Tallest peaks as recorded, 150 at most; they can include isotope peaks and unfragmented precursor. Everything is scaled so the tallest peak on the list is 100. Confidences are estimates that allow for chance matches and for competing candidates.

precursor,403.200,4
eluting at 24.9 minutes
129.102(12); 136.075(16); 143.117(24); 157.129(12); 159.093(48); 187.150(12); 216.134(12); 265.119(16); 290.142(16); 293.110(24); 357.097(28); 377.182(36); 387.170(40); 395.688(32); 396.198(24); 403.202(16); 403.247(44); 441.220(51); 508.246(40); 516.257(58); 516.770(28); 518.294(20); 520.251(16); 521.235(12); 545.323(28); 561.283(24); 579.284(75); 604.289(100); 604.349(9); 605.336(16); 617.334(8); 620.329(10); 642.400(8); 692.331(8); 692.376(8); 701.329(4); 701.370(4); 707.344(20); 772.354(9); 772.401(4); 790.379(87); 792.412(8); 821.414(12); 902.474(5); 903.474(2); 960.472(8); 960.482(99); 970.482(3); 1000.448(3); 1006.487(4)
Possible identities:
1. SKYEAAGIWYEHR [0.99]
Modified residues: none | Monoisotopic mass: 1608.7685 Da | Explained intensity: 53% | Observed mass: 1608.771 Da | Stretches of unproven order: S1-K2, Y3-E4, E11-R13
Assignments: 604.289 y4; 790.379 y5; 579.284 b5; 516.257 y8²⁺; 441.220 y3; 159.093 immonium W; 508.246 b4; 387.170 y5-NH3²⁺; 395.688 y5²⁺; 707.344 b7; 403.202 precursor⁴⁺; 136.075 immonium Y; 290.142 b5²⁺; 216.134 b2; 772.354 y5-H2O; 960.472 y7; 1006.487 b9

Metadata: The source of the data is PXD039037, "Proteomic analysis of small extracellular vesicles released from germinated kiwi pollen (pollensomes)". The sample material stems from Actinidia chinensis. Conditions of this sample: material: extracellular vesicles from pollen; treatment: germinated pollen; medium: germination medium (10% sucrose, boric acid, calcium nitrate). Protein digestion was performed with trypsin. Instrument = TripleTOF 6600.